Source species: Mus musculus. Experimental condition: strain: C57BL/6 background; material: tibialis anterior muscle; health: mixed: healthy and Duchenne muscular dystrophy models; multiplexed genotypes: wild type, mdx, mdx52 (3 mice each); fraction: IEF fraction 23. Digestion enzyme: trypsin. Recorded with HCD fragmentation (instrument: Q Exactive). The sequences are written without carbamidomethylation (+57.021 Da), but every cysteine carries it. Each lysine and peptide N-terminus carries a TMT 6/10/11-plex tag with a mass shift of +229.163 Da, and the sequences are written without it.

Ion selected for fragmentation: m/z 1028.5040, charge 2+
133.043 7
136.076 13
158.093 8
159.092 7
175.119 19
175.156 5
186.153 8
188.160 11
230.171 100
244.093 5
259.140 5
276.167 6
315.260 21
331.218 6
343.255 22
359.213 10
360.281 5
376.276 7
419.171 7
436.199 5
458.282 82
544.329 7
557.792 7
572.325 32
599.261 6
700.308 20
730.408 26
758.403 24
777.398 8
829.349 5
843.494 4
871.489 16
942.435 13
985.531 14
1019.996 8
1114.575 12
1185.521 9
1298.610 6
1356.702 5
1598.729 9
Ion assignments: 175.119 = y1 +R, 276.167 = y2 +T, 436.199 = y3 +C, 599.261 = y4 +Y, 700.308 = y5 +T, 829.349 = y6 +E, 942.435 = y7 +L, 1185.521 = y9 +NE, 1298.610 = y10 +L, 1598.729 = y12 +NW, 343.255 = b1 +L, 458.282 = b2 +D, 572.325 = b3 +N, 758.403 = b4 +W, 871.489 = b5 +L, 985.531 = b6 +N, 1114.575 = b7 +E, 1356.702 = b9 +LE, 158.093 = y1-17, 259.140 = y2-17, 419.171 = y3-17, 315.260 = a1, 544.329 = a3, 730.408 = a4, 843.494 = a5, 1019.996 = p-17^2, 244.093 = internal-NE, 133.043 = imm C(cam), 136.076 = imm Y, 159.092 = imm W, 230.171 = tag ion
Suggested sequence: LDNWLNELETYCTR
Match confidence: 99%
Mods: only the fixed ones
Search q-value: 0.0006
Protein match: Ras-related protein Rab-18 (Rab18, P35293)
Position in protein: 99-112
Observed mass: 2054.993 Da
Order not shown by the fragments: none